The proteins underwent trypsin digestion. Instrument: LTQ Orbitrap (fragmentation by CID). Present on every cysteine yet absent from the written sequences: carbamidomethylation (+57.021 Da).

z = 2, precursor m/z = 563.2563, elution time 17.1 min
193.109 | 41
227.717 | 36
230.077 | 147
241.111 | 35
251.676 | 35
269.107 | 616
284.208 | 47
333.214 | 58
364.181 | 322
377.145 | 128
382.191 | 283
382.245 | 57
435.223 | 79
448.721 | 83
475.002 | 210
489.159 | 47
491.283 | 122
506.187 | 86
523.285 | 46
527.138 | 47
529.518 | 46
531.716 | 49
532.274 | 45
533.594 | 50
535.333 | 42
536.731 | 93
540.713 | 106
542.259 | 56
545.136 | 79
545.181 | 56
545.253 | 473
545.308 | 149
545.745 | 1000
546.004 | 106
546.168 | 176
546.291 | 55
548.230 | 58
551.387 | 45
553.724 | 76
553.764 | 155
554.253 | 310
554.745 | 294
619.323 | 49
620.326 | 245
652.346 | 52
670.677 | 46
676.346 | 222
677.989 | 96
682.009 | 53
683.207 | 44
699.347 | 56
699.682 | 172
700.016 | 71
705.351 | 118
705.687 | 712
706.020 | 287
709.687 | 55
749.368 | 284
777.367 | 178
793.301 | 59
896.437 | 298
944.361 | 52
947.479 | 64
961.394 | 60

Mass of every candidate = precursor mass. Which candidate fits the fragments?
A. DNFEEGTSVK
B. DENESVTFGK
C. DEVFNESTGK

Option A: DNFEEGTSVK.

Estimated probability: 99%
Annotation: 333.214: y3, 491.283: y5, 620.326: y6, 749.368: y7, 896.437: y8, 448.721: y8 2+, 230.077: b2, 377.145: b3, 506.187: b4, 793.301: b7, 489.159: b4-NH3, 961.394: b9-H2O, 554.253: parent-H2O 2+, 554.745: parent-NH3 2+